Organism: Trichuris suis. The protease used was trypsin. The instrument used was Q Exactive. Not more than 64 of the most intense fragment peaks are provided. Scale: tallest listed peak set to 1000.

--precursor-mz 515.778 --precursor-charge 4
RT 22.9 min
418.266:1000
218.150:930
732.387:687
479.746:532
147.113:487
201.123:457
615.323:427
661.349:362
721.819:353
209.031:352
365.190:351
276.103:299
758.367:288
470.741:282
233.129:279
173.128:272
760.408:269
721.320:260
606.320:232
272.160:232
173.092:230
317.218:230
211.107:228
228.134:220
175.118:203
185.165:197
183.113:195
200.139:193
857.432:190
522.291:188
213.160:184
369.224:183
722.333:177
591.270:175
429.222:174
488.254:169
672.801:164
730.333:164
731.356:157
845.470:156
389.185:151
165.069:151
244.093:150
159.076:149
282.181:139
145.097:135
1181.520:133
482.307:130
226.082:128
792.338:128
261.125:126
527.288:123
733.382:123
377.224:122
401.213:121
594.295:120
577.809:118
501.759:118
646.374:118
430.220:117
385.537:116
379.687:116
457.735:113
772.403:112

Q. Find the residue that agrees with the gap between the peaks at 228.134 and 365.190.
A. The peaks are 137.056 apart, matching histidine (H) with residue mass 137.059.

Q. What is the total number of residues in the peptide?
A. Number of residues: 20.

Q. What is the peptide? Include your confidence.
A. VQHIQGHGTITGANEVTVAK
Reliability: high, 99%

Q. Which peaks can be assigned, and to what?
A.
147.11 → y1 +K
218.15 → y2 +A
317.22 → y3 +V
418.27 → y4 +T
646.37 → y6 +EV
228.13 → b2 +VQ
365.19 → b3 +H
857.43 → b8
429.22 → b8^2
479.75 → b9^2 +T
615.32 → b12^2 +ITG
201.12 → y2-NH3
211.11 → b2-NH3
470.74 → b9-H2O^2
527.29 → b10-H2O^2
577.81 → b11-H2O^2
606.32 → b12-H2O^2
200.14 → a2
159.08 → internal GT
226.08 → internal NE-H2O
244.09 → internal NE
272.16 → internal GTI